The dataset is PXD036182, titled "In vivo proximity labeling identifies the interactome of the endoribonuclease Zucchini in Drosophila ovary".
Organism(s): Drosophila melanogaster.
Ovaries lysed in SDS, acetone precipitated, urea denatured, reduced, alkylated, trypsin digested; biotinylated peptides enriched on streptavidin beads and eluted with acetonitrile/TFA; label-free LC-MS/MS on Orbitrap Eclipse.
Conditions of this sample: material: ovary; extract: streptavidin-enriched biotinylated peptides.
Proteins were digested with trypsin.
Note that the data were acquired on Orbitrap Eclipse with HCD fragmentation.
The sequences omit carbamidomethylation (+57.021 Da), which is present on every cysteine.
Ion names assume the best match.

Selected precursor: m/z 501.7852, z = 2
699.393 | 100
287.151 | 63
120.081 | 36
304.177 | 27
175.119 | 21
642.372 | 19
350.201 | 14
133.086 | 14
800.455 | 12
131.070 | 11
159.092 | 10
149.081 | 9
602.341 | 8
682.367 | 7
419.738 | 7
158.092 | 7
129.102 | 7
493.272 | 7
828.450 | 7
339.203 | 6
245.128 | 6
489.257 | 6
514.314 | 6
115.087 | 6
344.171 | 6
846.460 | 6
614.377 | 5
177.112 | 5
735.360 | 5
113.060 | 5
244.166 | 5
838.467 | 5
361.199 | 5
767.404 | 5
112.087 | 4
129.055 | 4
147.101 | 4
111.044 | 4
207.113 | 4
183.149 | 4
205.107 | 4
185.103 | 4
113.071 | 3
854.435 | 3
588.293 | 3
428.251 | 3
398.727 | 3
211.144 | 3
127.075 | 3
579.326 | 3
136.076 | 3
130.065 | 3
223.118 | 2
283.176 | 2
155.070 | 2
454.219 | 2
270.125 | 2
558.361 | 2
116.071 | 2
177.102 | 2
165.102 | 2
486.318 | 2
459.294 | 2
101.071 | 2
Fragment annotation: y1 (175.12), y2 (361.20), y3 (489.26), y4 (602.34), y5 (699.39), y5^2+ (350.20), y6^2+ (428.25), b2 (304.18), b4 (514.31), b5 (642.37), b6 (828.45), y1-NH3 (158.09), y2-NH3 (344.17), y5-NH3 (682.37), y6-NH3 (838.47), y6-NH3^2+ (419.74), b2-NH3 (287.15), a4 (486.32), a5 (614.38), a6 (800.46), precursor-NH3^2+ (493.27), internal PL-CO (183.15), internal PL (211.14), internal PLQ (339.20), Imm-Q (101.07), Imm-R-NH3 (112.09), Imm-F (120.08), Imm-W (159.09)
Candidate: FRPLQWR
Match probability: 99%
Mods: none; Calculated mass: 1001.5559 Da; Protein: LD38375p (Dmel\CG7728, Q9VVC9); Residues: 249-255; Residues the ladder does not order: none